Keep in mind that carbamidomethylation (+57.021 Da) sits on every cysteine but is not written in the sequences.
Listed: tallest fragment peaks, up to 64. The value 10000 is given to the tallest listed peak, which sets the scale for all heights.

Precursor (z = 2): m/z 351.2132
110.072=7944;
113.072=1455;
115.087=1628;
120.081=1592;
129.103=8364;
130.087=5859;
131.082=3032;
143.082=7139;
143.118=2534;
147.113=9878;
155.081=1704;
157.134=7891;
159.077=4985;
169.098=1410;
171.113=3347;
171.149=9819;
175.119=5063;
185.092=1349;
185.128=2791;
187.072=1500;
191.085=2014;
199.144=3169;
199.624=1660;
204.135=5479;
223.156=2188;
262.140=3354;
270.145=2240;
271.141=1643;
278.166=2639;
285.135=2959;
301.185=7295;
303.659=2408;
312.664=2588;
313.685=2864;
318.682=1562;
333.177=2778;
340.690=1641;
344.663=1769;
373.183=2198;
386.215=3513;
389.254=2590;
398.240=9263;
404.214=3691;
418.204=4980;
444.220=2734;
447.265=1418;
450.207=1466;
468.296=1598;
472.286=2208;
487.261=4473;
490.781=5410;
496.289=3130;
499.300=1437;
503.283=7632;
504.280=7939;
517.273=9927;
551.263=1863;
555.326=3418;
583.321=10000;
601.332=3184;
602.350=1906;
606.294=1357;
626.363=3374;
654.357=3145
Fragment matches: 147.113: y1 | 262.140: y2 | 333.177: y3 | 404.214: y4 | 503.283: y5 | 602.350: y6 | 199.144: b2 | 129.103: y1-H2O | 130.087: y1-NH3 | 171.149: a2
Best match: VVVAADK, 99%
Formula: C31H56N8O10; Theoretical neutral mass: 700.4119 Da; Explained intensity: 23%; Bond coverage: 6 of 6; Organism: Homo sapiens; Neutral mass: 700.412 Da; Residues the ladder does not order: none
Looks chimeric with: ASERPLPPGK (3+), giving 159.077: b2 | 204.135: y2 | 301.185: y3 | 398.240: y4 | 444.220: b4 | 654.357: b6

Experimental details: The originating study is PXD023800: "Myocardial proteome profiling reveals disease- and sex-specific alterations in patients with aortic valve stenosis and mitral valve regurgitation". Species sampled: Homo sapiens. Left ventricular myocardial biopsies from patients with aortic valve stenosis, mitral valve regurgitation and healthy donor hearts were profiled by label-free proteomics to find disease- and sex-specific protein changes. Individual samples were measured on an Orbitrap Fusion, and a pooled reference peptide mix from all groups was measured on a Q Exactive HF-X. Recorded for this sample: run type: pooled QC; method: Q Exactive HF-X, label-free data-dependent acquisition, unfractionated. Proteins were digested with trypsin. Fragmentation: HCD.